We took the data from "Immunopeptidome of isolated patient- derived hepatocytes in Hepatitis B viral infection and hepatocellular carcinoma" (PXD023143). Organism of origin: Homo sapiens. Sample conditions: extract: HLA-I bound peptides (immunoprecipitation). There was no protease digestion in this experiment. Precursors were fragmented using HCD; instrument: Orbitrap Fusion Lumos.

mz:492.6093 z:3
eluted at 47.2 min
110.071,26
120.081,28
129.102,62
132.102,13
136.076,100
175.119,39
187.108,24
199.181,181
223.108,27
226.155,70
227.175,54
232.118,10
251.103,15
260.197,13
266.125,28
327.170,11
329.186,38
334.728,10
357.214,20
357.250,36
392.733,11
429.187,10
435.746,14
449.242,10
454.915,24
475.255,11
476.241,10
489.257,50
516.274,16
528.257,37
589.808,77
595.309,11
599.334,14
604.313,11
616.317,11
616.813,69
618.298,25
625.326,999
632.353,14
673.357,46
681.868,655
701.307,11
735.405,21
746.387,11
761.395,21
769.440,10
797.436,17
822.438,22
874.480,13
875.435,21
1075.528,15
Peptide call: ILAFREKEWQR
Certainty: very high
Modifications: none
Chemical formula: C68H106N20O17
Theoretical neutral mass: 1474.8045 Da
Taxon: Homo sapiens
Measured neutral mass: 1474.806 Da
Assigned peaks:
| m/z | ion |
|---|---|
| 625.326 | y_9(2+) |
| 681.868 | y_10(2+) |
| 199.181 | a_2 |
| 589.808 | y_8(2+) |
| 616.813 | y_9-17(2+) |
| 227.175 | b_2 |
| 489.257 | y_3 |
| 673.357 | y_10-17(2+) |
| 175.119 | y_1 |
| 120.081 | F immonium |
| 618.298 | y_4 |
| 454.915 | y_10(3+) |
| 875.435 | y_6 |
| 516.274 | y_7(2+) |
| 616.317 | y_9-18(2+) |